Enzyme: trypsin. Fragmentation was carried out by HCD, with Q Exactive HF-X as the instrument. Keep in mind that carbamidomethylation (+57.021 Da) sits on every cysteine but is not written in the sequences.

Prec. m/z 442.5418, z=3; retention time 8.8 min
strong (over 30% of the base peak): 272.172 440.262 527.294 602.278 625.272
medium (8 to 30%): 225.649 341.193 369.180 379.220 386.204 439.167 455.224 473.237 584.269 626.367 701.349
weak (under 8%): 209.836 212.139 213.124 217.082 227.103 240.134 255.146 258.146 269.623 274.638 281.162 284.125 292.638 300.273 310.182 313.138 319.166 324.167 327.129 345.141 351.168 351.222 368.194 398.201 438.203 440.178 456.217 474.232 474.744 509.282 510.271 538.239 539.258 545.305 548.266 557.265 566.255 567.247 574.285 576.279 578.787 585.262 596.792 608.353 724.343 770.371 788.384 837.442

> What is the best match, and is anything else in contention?
KEQSEVSVS(+79.97)PR
Confidence: secure, 99%

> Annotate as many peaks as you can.
* 272.172 = y2
* 439.167 = y3
* 538.239 = y4
* 269.623 = y4(2+)
* 625.272 = y5
* 313.138 = y5(2+)
* 724.343 = y6
* 258.146 = b2
* 386.204 = b3
* 473.237 = b4
* 602.278 = b5
* 701.349 = b6
* 788.384 = b7
* 255.146 = y2-NH3
* 341.193 = y3-H3PO4
* 440.262 = y4-H3PO4
* 527.294 = y5-H3PO4
* 626.367 = y6-H3PO4
* 240.134 = b2-H2O
* 368.194 = b3-H2O
* 369.180 = b3-NH3
* 455.224 = b4-H2O
* 456.217 = b4-NH3
* 584.269 = b5-H2O
* 585.262 = b5-NH3
* 292.638 = b5-H2O(2+)
* 770.371 = b7-H2O
* 567.247 = b10-H2O(2+)
* 574.285 = a5
* 217.082 = internal SE
* 327.129 = internal EQS-H2O
* 345.141 = internal EQS

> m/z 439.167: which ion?
You are looking at y3 at m/z 439.167, which corresponds to the last 3 residues (SPR), charge 1+.

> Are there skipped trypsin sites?
The chain stayed uncut after K1, which makes 1.

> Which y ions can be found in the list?
y2, y3, y4, y5 and y6.

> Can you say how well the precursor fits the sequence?
Calculated m/z: 442.5414; error: +0.9 ppm.